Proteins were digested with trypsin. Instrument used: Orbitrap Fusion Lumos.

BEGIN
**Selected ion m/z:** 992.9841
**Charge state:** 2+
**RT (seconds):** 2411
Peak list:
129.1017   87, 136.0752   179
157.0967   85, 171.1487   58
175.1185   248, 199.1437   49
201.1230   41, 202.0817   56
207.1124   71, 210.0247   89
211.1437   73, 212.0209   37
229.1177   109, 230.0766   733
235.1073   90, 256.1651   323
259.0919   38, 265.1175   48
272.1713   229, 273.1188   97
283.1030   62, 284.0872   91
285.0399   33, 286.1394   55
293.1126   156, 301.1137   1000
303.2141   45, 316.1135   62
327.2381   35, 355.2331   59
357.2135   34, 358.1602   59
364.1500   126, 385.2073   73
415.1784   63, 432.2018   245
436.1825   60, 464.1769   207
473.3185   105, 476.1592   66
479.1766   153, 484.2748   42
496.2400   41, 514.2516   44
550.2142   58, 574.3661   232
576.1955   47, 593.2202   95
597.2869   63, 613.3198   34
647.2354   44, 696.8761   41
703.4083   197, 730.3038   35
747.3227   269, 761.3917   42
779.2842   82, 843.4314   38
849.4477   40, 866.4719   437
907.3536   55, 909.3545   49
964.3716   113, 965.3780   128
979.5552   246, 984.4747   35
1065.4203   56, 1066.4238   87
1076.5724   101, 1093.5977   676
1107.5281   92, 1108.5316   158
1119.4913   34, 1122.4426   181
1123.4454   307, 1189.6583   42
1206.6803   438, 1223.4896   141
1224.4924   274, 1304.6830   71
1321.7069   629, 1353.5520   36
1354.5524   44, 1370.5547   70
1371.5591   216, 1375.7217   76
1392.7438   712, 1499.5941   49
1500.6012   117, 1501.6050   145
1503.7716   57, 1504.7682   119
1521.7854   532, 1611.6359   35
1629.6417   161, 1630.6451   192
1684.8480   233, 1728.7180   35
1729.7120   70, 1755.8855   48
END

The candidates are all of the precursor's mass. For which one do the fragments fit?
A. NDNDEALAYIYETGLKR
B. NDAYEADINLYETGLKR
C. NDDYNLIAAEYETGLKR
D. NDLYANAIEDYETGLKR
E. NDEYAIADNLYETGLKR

B. A count of matched b and y ions gives 10 for A, 22 for B, 9 for C, 9 for D and 14 for E.

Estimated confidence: secure, 99%
Annotated peaks: 136.08 Y immonium; 175.12 y1; 201.12 internal DI-CO; 202.08 a2; 207.11 internal AY-CO; 229.12 internal DI; 230.08 b2; 235.11 internal AY; 265.12 internal YE-CO; 273.12 a3; 283.10 b3-H2O; 284.09 b3-NH3; 293.11 internal YE; 301.11 b3; 303.21 y2; 316.11 internal EAD; 364.15 internal AYE; 436.18 a4; 464.18 b4; 473.32 y4; 479.18 internal DAYE; 574.37 y5; 576.20 b5-NH3; 593.22 b5; 647.24 b6-NH3; 696.88 y12++; 703.41 y6; 761.39 y13++; 779.28 b7; 849.45 y7-NH3; 866.47 y7; 979.56 y8; 984.47 parent-NH3++; 1076.57 y9-NH3; 1093.60 y9; 1119.49 b10; 1189.66 y10-NH3; 1206.68 y10; 1304.68 y11-NH3; 1321.71 y11; 1375.72 y12-NH3; 1392.74 y12; 1503.77 y13-H2O; 1504.77 y13-NH3; 1521.79 y13; 1684.85 y14; 1755.89 y15